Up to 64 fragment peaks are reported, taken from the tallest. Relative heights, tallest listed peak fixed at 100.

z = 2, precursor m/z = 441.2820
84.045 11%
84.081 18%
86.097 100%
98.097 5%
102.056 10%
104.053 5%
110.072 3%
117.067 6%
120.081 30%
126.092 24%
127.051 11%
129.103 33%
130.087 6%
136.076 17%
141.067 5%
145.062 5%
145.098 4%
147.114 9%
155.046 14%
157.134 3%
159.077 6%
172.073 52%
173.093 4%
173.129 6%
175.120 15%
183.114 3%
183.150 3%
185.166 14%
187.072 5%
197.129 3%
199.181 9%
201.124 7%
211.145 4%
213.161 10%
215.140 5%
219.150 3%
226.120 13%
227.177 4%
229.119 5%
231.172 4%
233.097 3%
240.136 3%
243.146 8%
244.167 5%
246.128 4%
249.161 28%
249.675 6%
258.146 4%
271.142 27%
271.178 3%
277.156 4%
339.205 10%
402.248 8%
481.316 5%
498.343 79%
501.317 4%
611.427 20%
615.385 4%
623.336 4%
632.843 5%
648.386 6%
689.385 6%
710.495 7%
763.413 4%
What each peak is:
175.120  y1
498.343  y4
249.675  y4^2
611.427  y5
710.495  y6
172.073  b2
271.142  b3
271.178  y2-NH3
481.316  y4-NH3
155.046  b2-NH3
243.146  a3
183.150  internal IP-CO
185.166  internal VI-CO
199.181  internal LI-CO
211.145  internal IP
213.161  internal VI
227.177  internal LI
86.097  imm L/I
Interpretation: GNVIPLIR 98%
Modified residues: none | Calculated monoisotopic mass: 880.5494 Da | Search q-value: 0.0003 | Neutral mass: 880.549 Da | Residues the ladder does not order: G1-N2, P5-I7

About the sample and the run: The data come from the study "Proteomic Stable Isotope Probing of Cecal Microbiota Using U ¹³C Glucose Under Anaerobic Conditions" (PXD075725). Proteomic stable isotope probing was used to identify active members of mouse cecal microbiota that assimilate carbon from glucose. Cecal microbiota were incubated anaerobically in deoxygenated M9 medium with 100% U-13C glucose, and proteins were analysed by metaproteomics to measure 13C incorporation. Sample details: organism: mouse cecal microbiota; treatment: 100% U-13C glucose labelling; medium: deoxygenated M9 medium with 0.3 g/L sodium thioglycolate; setting: anaerobic incubation. Protease used: trypsin. Instrument and fragmentation method: Orbitrap Fusion Lumos, HCD.